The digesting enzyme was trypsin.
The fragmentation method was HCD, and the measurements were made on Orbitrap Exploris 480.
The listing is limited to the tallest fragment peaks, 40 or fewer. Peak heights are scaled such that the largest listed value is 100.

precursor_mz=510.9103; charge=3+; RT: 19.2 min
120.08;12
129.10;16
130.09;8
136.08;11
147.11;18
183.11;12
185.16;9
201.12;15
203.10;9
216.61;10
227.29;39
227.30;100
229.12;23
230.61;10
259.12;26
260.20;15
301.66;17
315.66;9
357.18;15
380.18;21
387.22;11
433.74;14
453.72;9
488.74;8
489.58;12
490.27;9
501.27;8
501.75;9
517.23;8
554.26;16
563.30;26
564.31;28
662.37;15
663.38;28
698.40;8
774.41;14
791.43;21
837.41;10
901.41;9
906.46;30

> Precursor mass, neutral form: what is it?
Computed: 1529.709 Da. Method: (m/z − 1.00728) × 3.

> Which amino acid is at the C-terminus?
That is lysine (K).

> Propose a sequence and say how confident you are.
- HAGGHGIEFAPM(ox)YK [99%]

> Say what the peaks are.
259.12: b6++, 380.18: b8++, 147.11: y1, 129.10: y1-H2O, 554.26: y4, 489.58: precursor-CH4SO+++, 120.08: Imm-F, 136.08: Imm-Y, 837.41: y7-CH4SO, 230.61: b5++, 315.66: b7++, 490.27: y4-CH4SO, 453.72: b9++, 901.41: y7, 130.09: y1-NH3, 517.23: b6

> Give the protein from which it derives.
Discoidin domain-containing receptor 2 (DDR2, Q16832), residues 106 to 119.